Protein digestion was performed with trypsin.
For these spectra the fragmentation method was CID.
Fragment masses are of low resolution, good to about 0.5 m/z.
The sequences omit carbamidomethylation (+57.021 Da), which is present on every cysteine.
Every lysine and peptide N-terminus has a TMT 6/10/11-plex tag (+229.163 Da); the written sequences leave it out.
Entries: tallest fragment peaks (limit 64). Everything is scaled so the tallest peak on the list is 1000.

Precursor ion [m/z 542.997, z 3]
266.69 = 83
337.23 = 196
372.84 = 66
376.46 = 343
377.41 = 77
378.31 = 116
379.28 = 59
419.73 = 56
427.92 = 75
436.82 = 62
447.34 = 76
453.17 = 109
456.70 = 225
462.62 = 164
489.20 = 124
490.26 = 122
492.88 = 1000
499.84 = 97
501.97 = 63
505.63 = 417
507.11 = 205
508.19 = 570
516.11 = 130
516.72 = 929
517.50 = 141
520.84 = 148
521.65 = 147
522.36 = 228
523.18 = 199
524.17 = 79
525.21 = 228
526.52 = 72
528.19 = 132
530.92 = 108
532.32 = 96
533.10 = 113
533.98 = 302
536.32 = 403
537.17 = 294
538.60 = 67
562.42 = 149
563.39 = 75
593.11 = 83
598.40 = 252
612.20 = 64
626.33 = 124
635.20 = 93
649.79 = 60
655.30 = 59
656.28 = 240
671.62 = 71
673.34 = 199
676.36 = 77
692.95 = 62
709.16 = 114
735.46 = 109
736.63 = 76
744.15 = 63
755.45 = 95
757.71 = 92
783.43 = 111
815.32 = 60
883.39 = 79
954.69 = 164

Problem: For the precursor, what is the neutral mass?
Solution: Taking the proton mass 1.00728 off the m/z and then multiplying by 3 gives 1625.969 Da.

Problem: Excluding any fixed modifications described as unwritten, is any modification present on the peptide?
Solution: No, nothing to report.

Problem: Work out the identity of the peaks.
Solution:
ion	m/z
y1 +K	376.46
y2 +C	536.32
y3 +H	673.34
y3^2	337.23
y4^2 +A	372.84
y5^2 +Q	436.82
b5	755.45
b5^2	378.31
b7 +QA	954.69
b9^2 +HC	626.33
y3-H2O	655.30
b4 or y3-NH3	656.28
y1 M+1	377.41

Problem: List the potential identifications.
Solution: VLTIVQAHCK
Probability: 99%

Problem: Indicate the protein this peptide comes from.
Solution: General transcription and DNA repair factor IIH helicase/translocase subunit XPB (Ercc3, P49135), residues 455 to 464.